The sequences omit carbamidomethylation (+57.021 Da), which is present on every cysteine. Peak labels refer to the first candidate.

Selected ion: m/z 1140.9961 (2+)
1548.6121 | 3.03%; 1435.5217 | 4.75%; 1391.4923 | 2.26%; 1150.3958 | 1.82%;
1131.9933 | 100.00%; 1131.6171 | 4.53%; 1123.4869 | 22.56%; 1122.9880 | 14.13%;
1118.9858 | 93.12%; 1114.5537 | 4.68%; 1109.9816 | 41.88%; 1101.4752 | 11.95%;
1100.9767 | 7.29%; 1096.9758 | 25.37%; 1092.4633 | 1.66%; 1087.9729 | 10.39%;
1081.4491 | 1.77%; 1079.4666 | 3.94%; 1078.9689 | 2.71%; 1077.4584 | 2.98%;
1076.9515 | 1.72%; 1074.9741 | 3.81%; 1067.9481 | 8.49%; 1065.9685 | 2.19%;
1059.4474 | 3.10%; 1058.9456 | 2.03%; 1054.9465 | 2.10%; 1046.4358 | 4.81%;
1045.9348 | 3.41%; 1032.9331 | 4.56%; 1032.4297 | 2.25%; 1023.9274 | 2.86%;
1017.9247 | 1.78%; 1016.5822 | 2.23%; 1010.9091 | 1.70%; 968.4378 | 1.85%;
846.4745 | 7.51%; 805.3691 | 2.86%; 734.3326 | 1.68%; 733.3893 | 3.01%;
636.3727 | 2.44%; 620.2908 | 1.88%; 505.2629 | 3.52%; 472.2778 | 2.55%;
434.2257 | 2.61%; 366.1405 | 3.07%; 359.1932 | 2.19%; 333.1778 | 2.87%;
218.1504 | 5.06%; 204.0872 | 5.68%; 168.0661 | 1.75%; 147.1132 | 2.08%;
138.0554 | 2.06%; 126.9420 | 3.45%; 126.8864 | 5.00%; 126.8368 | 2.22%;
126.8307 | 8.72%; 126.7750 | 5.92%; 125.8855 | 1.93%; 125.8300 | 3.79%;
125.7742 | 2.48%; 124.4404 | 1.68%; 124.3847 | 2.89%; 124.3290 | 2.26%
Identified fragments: 147.11 = y1 +K, 218.15 = y2 +A, 333.18 = y3 +D, 434.23 = y4 +T, 505.26 = y5 +A, 620.29 = y6 +D, 734.33 = y7 +N, 805.37 = y8 +A, 968.44 = y9 +Y, 1150.40 = y10 +E[Cation:Fe], 1435.52 = y13 +GLD, 1548.61 = y14 +I, 1076.95 = y19²⁺, 359.19 = b3 +KTE, 472.28 = b4 +I, 733.39 = b6 +FN, 846.47 = b7 +I, 1016.58 = b9 +GL, 1131.62 = b10 +D, 1032.43 = b18²⁺, 1067.95 = b19²⁺ +A, 1058.95 = b19-H2O²⁺, 1131.99 = precursor-H2O²⁺, 1032.93 = b18²⁺+i, 1059.45 = b19-H2O²⁺+i, 1077.46 = y19²⁺+i
Suggested sequence: KTEIFNIGLDEYANDATDAK with an iron(III) ion in place of three protons (+52.911 Da) (unlocalised)
P(correct): 90%
Precursor neutral mass: 2279.978 Da

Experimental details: Enzyme: trypsin. MS/MS on Orbitrap Fusion Lumos, fragmentation by HCD.